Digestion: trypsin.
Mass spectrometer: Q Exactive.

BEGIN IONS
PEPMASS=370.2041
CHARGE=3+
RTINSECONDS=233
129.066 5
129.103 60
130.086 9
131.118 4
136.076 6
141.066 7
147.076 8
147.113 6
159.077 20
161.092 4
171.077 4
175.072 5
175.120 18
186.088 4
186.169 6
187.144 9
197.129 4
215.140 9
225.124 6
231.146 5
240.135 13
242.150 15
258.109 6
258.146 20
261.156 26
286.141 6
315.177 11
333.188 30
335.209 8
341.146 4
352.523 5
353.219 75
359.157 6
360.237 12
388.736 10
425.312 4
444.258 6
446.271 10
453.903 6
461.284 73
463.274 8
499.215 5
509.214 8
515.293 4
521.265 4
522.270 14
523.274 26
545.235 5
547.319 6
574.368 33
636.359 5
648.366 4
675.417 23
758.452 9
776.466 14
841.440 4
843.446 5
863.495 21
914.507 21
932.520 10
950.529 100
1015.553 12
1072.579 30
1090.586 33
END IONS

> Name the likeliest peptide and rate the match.
#1 GTSSTTITGRK 99%

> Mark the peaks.
ion	m/z
y1 +K	147.113
y3 +GR	360.237
y4 +T	461.284
y4^2	231.146
y5 +I	574.368
y6 +T	675.417
y7 +T	776.466
y7^2	388.736
y8 +S	863.495
y9 +S	950.529
b2 +GT	159.077
y1-H2O	129.103
y1-NH3	130.086
y4-NH3	444.258
y7-H2O	758.452
y9-H2O	932.520
b2-H2O	141.066
internal-TGR	315.177

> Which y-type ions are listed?
y1, y3, y4, y5, y6, y7, y8 and y9.